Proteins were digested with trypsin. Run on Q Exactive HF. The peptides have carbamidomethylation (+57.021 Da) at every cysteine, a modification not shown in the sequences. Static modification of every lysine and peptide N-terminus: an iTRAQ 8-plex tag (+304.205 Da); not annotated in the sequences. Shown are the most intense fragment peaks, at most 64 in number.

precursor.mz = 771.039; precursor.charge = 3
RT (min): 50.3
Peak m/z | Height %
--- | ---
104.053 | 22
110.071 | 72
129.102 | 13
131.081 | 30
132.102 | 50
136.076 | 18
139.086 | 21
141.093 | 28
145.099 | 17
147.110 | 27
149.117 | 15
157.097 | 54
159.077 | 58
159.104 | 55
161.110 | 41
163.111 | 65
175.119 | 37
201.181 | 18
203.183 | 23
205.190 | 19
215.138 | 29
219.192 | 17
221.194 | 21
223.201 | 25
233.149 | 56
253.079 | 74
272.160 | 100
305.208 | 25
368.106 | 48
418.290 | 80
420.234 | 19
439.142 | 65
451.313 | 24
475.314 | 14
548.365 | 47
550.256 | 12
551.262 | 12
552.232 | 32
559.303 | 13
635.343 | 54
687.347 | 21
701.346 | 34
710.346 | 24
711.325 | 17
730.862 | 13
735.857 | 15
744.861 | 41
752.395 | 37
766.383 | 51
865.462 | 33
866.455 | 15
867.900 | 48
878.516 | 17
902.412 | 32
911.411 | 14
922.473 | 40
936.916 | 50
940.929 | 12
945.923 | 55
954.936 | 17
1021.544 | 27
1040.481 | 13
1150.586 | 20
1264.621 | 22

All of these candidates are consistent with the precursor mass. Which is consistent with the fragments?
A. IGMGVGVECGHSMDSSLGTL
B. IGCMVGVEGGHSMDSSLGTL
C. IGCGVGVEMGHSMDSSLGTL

It is B, IGCMVGVEGGHSMDSSLGTL.

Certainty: high
Fragment matches:
y1 132.102
y2 233.149
b1 418.290
b2 475.314
b3 635.343
b4 766.383
b5 865.462
b6 922.473
b7 1021.544
b8 1150.586
b10 1264.621
b11²⁺ 701.346
b12²⁺ 744.861
b14²⁺ 867.900
b15²⁺ 911.411
b16²⁺ 954.936
y2-H2O 215.138
y3-H2O 272.160
y6-H2O 559.303
b12-H2O²⁺ 735.857
b15-H2O²⁺ 902.412
b16-H2O²⁺ 945.923
int. VG-CO 129.102
int. GT-CO 131.081
int. VG 157.097
int. GT 159.077
Imm-M 104.053
Imm-H 110.071